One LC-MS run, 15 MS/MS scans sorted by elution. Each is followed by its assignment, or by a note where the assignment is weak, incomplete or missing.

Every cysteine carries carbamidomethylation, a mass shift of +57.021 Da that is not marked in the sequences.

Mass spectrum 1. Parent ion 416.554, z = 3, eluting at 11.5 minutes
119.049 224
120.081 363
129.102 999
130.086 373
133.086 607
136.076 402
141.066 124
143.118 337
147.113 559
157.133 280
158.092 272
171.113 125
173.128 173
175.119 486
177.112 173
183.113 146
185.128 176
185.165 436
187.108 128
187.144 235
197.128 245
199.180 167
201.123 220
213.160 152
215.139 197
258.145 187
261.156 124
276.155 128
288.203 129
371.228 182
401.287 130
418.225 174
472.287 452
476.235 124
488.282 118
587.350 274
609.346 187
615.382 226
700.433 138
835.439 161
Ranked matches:
* NALNPEHPVTR - 85%
Molecular formula: C53H86N18O17
Explained intensity: 17%
Backbone bonds with an ion: 4 of 10
Neutral mass: 1246.640 Da
Labelled peaks: a2 = 158.09, y1 = 175.12, y7++ = 418.23, y4 = 472.29, y5 = 609.35, y7 = 835.44

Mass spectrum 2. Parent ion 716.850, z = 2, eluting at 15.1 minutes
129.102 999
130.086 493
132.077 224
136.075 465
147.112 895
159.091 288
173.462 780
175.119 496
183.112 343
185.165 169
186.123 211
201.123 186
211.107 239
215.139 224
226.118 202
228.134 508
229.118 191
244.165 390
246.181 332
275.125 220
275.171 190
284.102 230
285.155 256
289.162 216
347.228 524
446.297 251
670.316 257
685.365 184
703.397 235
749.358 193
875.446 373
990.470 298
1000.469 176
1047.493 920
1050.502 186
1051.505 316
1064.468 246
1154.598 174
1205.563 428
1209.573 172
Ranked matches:
* INGTGN(+0.98)GDQEVTVK - 99%
Molecular formula: C58H97N17O25
Explained intensity: 55%
Backbone bonds with an ion: 10 of 13
Neutral mass: 1431.685 Da
Labelled peaks: y1-H2O = 129.10, y1-NH3 = 130.09, y1 = 147.11, int(VT-H2O) = 183.11, int(VT) = 201.12, b2-NH3 = 211.11, b2 = 228.13, int(EV) = 229.12, y2 = 246.18, b3 = 285.16, y3 = 347.23, y4 = 446.30, y6 = 703.40, y8 = 875.45, y9 = 990.47, y10 = 1047.49, y12 = 1205.56

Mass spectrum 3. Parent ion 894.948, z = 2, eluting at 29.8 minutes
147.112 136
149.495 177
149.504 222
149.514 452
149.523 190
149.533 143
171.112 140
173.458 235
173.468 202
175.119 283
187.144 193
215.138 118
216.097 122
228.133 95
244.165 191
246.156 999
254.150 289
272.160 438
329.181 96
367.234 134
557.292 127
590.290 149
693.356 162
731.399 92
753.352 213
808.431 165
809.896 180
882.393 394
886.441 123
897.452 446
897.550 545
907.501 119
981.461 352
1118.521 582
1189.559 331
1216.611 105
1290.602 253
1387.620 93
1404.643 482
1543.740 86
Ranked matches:
* GITINTAHVEYQTDAR - 90%
Molecular formula: C76H121N23O27
Explained intensity: 66%
Backbone bonds with an ion: 12 of 15
Neutral mass: 1787.881 Da
Labelled peaks: b2 = 171.11, y1 = 175.12, int(IT-CO) = 187.14, int(IT) = 215.14, int(NT) = 216.10, int(IN) = 228.13, a3 = 244.17, y2 = 246.16, b3-H2O = 254.15, b3 = 272.16, int(TIN) = 329.18, b4-H2O = 367.23, y5 = 590.29, y6 = 753.35, b8 = 808.43, y14++ = 809.90, y7 = 882.39, b9 = 907.50, y8 = 981.46, y9 = 1118.52, y10 = 1189.56, y11 = 1290.60, y12-NH3 = 1387.62, y12 = 1404.64, b14 = 1543.74

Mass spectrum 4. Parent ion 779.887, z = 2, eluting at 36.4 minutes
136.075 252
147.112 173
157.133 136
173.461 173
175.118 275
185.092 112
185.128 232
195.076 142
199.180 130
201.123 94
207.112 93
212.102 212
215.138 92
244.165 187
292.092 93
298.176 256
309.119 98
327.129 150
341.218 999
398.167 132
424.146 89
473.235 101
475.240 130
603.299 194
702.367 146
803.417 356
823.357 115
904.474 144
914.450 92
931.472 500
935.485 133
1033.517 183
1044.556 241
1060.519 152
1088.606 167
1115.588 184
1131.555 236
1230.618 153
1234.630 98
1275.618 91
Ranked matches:
* NPNDAIQTVQWNR picked at isotope +3 - 98%
Molecular formula: C66H102N22O22
Explained intensity: 41%
Backbone bonds with an ion: 10 of 12
Neutral mass: 1557.759 Da (M+3 peak)
Labelled peaks: y1 = 175.12, b2-NH3 = 195.08, b2 = 212.10, b3-NH3 = 309.12, int(PND) = 327.13, int(PNDA) = 398.17, b4-NH3 = 424.15, y3 = 475.24, y4 = 603.30, y5 = 702.37, y6 = 803.42, y7-NH3 = 914.45, y7 = 931.47, y8 = 1044.56, y9 = 1115.59, y10 = 1230.62

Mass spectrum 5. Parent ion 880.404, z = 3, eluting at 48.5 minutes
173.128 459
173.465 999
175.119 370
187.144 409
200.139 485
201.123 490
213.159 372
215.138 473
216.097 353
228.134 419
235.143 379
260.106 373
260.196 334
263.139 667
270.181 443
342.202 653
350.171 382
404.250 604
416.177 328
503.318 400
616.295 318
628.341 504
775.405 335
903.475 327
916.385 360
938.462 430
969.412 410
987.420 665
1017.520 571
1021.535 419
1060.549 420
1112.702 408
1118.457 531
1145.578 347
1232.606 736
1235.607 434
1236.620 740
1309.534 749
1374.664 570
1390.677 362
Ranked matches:
* TAEHASSMTAMQSASQNADDVVSGLK picked at isotope +3 - 90%
Molecular formula: C105H174N32O43S2
Explained intensity: 30%
Backbone bonds with an ion: 11 of 25
Neutral mass: 2638.190 Da (M+3 peak)
Labelled peaks: y2 = 260.20, y4 = 404.25, y5 = 503.32, y9 = 903.48, b9 = 916.39, b10-H2O = 969.41, b10 = 987.42, y10 = 1017.52, b11 = 1118.46, y11 = 1145.58, y12 = 1232.61, y14 = 1390.68

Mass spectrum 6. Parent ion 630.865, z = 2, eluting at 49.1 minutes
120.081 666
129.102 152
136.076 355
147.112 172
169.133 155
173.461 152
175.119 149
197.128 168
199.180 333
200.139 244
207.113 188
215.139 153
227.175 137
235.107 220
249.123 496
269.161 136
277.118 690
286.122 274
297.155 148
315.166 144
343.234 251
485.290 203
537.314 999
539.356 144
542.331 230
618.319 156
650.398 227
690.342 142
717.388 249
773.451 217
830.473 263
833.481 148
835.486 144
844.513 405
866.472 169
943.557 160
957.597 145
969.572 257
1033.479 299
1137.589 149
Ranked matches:
* GGSIILVADSGLR picked at isotope +3 - 85%
Molecular formula: C54H96N16O18
Explained intensity: 13%
Backbone bonds with an ion: 5 of 12
Neutral mass: 1259.715 Da (M+3 peak)
Labelled peaks: y1 = 175.12, b4-H2O = 297.16, b4 = 315.17, y6 = 618.32, y7 = 717.39, y8 = 830.47, y9 = 943.56

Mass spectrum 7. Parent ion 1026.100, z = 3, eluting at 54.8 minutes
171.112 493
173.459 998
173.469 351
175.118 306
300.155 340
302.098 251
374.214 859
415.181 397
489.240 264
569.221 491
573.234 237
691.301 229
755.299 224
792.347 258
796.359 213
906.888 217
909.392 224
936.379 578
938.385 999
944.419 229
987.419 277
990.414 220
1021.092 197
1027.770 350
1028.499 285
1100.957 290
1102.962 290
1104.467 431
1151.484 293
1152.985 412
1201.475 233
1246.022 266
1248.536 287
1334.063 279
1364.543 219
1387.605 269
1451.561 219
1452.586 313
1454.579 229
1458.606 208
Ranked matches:
* LGEDGNWTTEVPDHASYFDM(+15.99)TSDDAGAR picked at isotope +3 - 99%
Molecular formula: C129H185N35O51S
Explained intensity: 46%
Backbone bonds with an ion: 14 of 27
Neutral mass: 3075.278 Da (M+3 peak)
Labelled peaks: b2 = 171.11, y1 = 175.12, b3 = 300.16, int(GED) = 302.10, y4 = 374.21, b4 = 415.18, y5 = 489.24, b6-NH3 = 569.22, y7 = 691.30, b7-NH3 = 755.30, y8 = 792.35, y17++ = 936.38, y10-CH4SO = 990.41, y20++ = 1100.96, y21++ = 1151.48, y11 = 1201.48, y12 = 1364.54, y13 = 1451.56, y14-CH4SO = 1458.61

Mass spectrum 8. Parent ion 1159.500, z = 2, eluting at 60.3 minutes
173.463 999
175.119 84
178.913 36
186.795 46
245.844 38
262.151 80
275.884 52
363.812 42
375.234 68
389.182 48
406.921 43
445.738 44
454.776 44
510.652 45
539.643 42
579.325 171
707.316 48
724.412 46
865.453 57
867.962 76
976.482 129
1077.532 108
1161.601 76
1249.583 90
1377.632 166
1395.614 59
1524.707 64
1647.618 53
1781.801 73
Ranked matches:
* TAFCGPCFGAGDTPANN(+0.98)GFSIR - 85%
Molecular formula: C99H144N28O33S2
Explained intensity: 33%
Backbone bonds with an ion: 9 of 21
Neutral mass: 2316.985 Da
Labelled peaks: y1 = 175.12, y3 = 375.23, y5 = 579.33, y9 = 976.48, y10 = 1077.53, y12 = 1249.58, y14 = 1377.63, y15 = 1524.71, y17 = 1781.80

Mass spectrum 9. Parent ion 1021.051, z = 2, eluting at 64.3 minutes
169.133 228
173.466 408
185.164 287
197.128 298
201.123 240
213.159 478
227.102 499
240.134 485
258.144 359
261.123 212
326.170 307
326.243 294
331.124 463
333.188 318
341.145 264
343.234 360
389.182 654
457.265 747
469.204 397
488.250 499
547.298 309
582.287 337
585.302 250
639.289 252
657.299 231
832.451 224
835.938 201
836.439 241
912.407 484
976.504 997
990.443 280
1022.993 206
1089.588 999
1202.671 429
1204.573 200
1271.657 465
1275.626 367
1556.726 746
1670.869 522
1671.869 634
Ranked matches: unassigned
Neutral mass: 2040.087 Da

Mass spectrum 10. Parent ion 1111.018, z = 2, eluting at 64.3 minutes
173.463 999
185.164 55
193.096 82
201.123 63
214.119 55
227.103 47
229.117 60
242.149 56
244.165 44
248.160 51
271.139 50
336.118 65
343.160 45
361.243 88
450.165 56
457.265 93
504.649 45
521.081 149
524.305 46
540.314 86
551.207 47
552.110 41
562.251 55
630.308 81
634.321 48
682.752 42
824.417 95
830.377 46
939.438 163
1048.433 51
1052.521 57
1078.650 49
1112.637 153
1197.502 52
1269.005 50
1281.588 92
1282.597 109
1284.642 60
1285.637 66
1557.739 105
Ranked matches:
* GYDSAGIYLNDLN(+0.98)GNEYLTK - 98%
Molecular formula: C98H145N23O36
Explained intensity: 30%
Backbone bonds with an ion: 10 of 19
Neutral mass: 2220.021 Da
Labelled peaks: a2 = 193.10, int(AGI) = 242.15, y2 = 248.16, b3 = 336.12, int(LND) = 343.16, y3 = 361.24, y4 = 524.31, b6 = 551.21, y7 = 824.42, y8 = 939.44, y9 = 1052.52, y11 = 1281.59, b12 = 1282.60, y13 = 1557.74

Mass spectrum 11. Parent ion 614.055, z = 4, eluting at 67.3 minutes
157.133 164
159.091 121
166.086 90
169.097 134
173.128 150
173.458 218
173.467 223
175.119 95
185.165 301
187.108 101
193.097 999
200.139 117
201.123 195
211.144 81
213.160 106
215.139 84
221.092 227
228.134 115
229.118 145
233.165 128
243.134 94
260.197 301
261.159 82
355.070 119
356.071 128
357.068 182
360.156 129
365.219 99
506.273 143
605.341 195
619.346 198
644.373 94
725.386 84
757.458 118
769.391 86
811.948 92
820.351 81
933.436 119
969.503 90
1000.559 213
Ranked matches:
* GYEPAIENEASHHWVLPFDLK picked at isotope +1 - 60%
Neutral mass: 2452.191 Da (M+1 peak)
Labelled peaks: immonium W = 159.09, a2 = 193.10, b2 = 221.09, y2 = 260.20, int(PFD) = 360.16, y5 = 619.35, y12++ = 725.39, y8-NH3 = 1000.56

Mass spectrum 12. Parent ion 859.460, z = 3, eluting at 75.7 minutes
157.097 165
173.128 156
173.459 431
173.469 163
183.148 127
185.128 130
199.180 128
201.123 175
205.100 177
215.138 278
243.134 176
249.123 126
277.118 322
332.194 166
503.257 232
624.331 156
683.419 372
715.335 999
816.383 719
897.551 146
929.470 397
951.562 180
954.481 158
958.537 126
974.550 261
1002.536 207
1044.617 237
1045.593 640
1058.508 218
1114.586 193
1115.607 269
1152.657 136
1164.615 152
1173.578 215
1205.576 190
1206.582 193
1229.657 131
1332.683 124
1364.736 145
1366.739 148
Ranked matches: no confident match
Neutral mass: 2575.358 Da

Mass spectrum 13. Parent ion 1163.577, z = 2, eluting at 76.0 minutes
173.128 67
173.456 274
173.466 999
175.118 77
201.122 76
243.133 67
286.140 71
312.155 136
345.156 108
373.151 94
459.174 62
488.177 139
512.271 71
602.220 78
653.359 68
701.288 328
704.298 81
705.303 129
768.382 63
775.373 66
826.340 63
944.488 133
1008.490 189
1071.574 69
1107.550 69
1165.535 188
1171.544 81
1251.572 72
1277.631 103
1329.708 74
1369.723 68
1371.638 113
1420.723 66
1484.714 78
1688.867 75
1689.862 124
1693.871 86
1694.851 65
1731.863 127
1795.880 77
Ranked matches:
* ELSLSPDVLEAYPFQLSGGM(+15.99)R picked at isotope +1 - 85%
Molecular formula: C103H161N25O34S
Explained intensity: 28%
Backbone bonds with an ion: 8 of 20
Neutral mass: 2325.139 Da (M+1 peak)
Labelled peaks: y1 = 175.12, b2 = 243.13, b3-H2O = 312.16, b5-H2O = 512.27, y9-CH4SO = 944.49, y9 = 1008.49, y10-CH4SO = 1107.55, y10 = 1171.54, y12 = 1371.64, y13-CH4SO = 1420.72, y13 = 1484.71, b15 = 1689.86, y16-CH4SO = 1731.86, y16 = 1795.88

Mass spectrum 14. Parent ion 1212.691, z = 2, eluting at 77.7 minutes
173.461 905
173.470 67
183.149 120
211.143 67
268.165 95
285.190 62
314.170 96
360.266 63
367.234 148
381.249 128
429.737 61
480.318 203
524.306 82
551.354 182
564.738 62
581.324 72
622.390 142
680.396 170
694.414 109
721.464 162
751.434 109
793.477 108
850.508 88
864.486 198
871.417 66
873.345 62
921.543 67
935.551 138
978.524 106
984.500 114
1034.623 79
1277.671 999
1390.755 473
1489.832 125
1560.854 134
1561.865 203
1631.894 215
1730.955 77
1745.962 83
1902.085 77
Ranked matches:
* IAEPIGVIAAVIPTTNPTSTAIFK - 90%
Molecular formula: C112H186N26O33
Explained intensity: 64%
Backbone bonds with an ion: 11 of 23
Neutral mass: 2423.367 Da
Labelled peaks: int(PI-CO) = 183.15, int(PI) = 211.14, int(PIG) = 268.17, b3 = 314.17, int(PIGV) = 367.23, int(AVIP) = 381.25, int(PIGVI) = 480.32, b5 = 524.31, int(PIGVIA) = 551.35, b6 = 581.32, b7 = 680.40, b8 = 793.48, y8 = 864.49, b10 = 935.55, y9 = 978.52, b11 = 1034.62, y12 = 1277.67, y13 = 1390.76, y14 = 1489.83, y15 = 1560.85, y15 M+1 = 1561.87, y16 = 1631.89

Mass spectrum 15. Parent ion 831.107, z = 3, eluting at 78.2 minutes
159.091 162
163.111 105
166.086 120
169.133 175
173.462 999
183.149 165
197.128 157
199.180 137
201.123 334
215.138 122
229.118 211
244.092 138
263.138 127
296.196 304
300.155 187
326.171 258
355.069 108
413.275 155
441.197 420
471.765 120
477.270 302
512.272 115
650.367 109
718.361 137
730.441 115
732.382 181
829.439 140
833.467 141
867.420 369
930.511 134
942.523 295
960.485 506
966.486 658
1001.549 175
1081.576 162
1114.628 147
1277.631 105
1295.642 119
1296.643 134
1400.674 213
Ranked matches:
* EGIDAIVDTKVPGLEDHKQN(+0.98)AIK - 25%
* TLSAKAASGFAFGSVPEHRTGPFR - 15%
* EGIDAIVDTKVPGLEDHKQ(+0.98)NAIK - 5%
Neutral mass: 2490.299 Da
Labelled peaks, taking the likeliest candidate: b3 = 300.16

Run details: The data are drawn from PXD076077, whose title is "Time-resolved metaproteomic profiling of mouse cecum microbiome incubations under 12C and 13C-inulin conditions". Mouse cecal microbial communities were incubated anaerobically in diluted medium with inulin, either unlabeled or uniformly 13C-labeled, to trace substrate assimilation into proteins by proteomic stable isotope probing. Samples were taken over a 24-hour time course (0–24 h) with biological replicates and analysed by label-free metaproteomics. The digesting enzyme was trypsin. The mass spectrometer used was Orbitrap Fusion, with HCD as the fragmentation method.